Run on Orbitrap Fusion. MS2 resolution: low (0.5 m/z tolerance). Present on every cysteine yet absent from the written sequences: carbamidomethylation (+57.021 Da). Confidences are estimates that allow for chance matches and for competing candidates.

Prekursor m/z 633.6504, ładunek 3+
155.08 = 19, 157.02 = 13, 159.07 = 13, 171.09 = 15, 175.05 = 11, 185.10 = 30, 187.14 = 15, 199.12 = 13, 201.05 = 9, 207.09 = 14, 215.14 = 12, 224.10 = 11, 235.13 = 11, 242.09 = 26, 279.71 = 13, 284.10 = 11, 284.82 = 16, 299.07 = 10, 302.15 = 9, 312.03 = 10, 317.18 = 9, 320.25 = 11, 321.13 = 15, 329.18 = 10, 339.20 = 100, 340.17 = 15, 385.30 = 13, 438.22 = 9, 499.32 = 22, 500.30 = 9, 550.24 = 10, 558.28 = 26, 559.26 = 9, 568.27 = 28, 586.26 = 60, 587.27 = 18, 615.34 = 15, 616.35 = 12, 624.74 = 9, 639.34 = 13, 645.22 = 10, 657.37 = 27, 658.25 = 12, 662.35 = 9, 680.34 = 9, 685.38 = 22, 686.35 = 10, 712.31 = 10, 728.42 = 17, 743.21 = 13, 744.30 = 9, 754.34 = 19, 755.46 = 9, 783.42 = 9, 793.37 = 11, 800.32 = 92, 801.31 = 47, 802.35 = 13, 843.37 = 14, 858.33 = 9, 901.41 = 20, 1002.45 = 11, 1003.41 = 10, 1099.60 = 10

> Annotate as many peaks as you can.
y1: 155.08
y2: 242.09
y3: 339.20
y4: 438.22
y6: 639.34
y6^2+: 320.25
y7: 754.34
y8: 901.41
y9: 1002.45
y10: 1099.60
y10^2+: 550.24
b3: 385.30
b4: 499.32
b5: 586.26
b6: 685.38
b7: 800.32
y2-H2O: 224.10
y3-H2O: 321.13
b5-H2O: 568.27
a5: 558.28
y12^2+ or a6: 657.37
b4 isotope: 500.30
b5 isotope: 587.27
b6 isotope: 686.35
y7 isotope: 755.46
b7 isotope: 801.31

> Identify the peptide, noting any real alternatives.
R[+10.0083]AFNSVDPTFDNSVPSK[+8.0142]
Conf.: 0.99
Next best: none

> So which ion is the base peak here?
m/z 339.20 = y3; the last 3 residues (PSK), charge 1+.

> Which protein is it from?
DnaJ homolog subfamily C member 2 (DNAJC2, Q99543), residues 155 to 171.

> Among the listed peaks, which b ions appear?
b3, b4, b5, b6 and b7.

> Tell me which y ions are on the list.
y1, y2, y3, y4, y6, y7, y8, y9 and y10.